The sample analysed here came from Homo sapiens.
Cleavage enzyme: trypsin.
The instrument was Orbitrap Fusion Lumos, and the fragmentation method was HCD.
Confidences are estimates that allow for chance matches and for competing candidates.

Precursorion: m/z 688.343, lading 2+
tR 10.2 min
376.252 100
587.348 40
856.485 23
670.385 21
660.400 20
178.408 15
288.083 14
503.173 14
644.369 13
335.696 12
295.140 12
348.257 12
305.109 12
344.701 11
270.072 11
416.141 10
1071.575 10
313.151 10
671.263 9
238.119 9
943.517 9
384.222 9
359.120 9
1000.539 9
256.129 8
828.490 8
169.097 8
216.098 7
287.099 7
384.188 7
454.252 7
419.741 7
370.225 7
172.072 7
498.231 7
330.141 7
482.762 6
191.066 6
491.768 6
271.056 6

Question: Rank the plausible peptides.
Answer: [+304.2071]-APNTPASGANGD (confidence 99%)

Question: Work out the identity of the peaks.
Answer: 169.097 [internal PA], 172.072 [internal NG], 191.066 [y2+], 216.098 [internal NT], 238.119 [internal PAS-H2O], 256.129 [internal PAS], 287.099 [y3-H2O+], 288.083 [y3-NH3+], 295.140 [internal PNT-H2O], 305.109 [y3+], 313.151 [internal PNT], 330.141 [internal SGAN], 348.257 [a1+], 359.120 [y4-NH3+], 376.252 [b1+], 384.188 [internal NTPA], 416.141 [y5-NH3+], 498.231 [internal PASGAN], 503.173 [y6-NH3+], 587.348 [b3+], 670.385 [b4-H2O+], 671.263 [y8-NH3+], 828.490 [a6+], 856.485 [b6+], 943.517 [b7+], 1000.539 [b8+], 1071.575 [b9+]